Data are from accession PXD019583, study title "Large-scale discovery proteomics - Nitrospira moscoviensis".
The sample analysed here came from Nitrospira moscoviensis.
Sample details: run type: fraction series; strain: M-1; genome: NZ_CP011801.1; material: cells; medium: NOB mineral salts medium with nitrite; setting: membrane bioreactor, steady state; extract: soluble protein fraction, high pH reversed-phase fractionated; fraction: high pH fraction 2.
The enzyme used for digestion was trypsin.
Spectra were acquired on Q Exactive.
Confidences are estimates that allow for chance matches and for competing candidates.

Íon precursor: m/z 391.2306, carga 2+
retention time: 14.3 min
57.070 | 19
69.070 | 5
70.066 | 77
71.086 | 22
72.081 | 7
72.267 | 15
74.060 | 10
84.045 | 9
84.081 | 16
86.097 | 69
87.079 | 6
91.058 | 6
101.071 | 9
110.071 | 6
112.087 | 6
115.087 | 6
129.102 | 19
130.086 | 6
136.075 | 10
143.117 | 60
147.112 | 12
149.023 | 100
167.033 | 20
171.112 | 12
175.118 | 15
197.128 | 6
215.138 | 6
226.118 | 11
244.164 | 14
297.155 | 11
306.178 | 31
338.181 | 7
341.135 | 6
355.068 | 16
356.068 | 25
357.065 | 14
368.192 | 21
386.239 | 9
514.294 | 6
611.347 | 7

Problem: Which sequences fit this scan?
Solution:
* GLPQAAPK, 99%

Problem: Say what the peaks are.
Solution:
P immonium: 70.066
Q-NH3 immonium: 84.045
K-NH3 immonium: 84.081
L/I immonium: 86.097
Q immonium: 101.071
y1-H2O: 129.102
y1-NH3: 130.086
a2: 143.117
y1: 147.112
b2: 171.112
internal PQ: 226.118
y2: 244.164
internal PQA: 297.155
y6 2+: 306.178
internal PQAA: 368.192
y4: 386.239
y5: 514.294
y6: 611.347